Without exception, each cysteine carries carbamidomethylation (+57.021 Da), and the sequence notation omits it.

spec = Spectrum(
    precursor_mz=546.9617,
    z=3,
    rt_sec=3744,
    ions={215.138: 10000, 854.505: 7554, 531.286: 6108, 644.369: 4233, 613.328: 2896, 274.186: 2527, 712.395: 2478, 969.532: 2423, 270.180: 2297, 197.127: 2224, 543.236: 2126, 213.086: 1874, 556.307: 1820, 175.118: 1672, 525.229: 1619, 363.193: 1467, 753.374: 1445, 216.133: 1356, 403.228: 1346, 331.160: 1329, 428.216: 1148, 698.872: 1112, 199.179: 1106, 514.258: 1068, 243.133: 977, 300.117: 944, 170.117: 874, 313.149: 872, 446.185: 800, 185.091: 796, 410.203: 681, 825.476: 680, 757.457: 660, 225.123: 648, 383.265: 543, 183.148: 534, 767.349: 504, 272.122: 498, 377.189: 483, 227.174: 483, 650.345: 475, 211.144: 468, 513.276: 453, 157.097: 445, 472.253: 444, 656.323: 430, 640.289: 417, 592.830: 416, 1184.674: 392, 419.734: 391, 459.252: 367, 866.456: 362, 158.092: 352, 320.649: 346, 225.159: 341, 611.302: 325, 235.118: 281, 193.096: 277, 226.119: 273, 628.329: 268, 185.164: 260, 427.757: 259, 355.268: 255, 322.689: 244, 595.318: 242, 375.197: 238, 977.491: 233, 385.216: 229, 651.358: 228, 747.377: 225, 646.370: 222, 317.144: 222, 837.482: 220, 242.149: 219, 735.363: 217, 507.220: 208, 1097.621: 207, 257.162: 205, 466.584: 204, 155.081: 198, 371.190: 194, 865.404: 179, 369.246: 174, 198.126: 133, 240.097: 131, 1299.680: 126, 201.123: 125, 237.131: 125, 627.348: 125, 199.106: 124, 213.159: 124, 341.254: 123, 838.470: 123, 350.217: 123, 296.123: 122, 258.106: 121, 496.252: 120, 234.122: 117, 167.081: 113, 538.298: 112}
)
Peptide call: LQEGDPIIALTEPSR
Confidence: fairly confident, 90%
Chemical formula: C71H119N19O25 | Monoisotopic mass: 1637.8625 Da | Backbone bonds with an ion: 8 of 14 | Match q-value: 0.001 | Neutral mass: 1637.863 Da
Fragment annotation: y1-NH3 = 158.092; y1 = 175.118; b2-NH3 = 225.123; b2 = 242.149; b3 = 371.190; b4-H2O = 410.203; b4 = 428.216; b5-H2O = 525.229; b5 = 543.236; b6 = 640.289; b7-H2O = 735.363; b7 = 753.374; b8 = 866.456

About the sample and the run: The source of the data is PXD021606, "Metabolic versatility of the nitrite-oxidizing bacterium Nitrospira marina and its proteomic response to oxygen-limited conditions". This sample is of Nitrospira marina Nb-295 origin. The sample: strain: Nb-295; material: cells. Proteolysis was carried out with trypsin. Spectra from Q Exactive.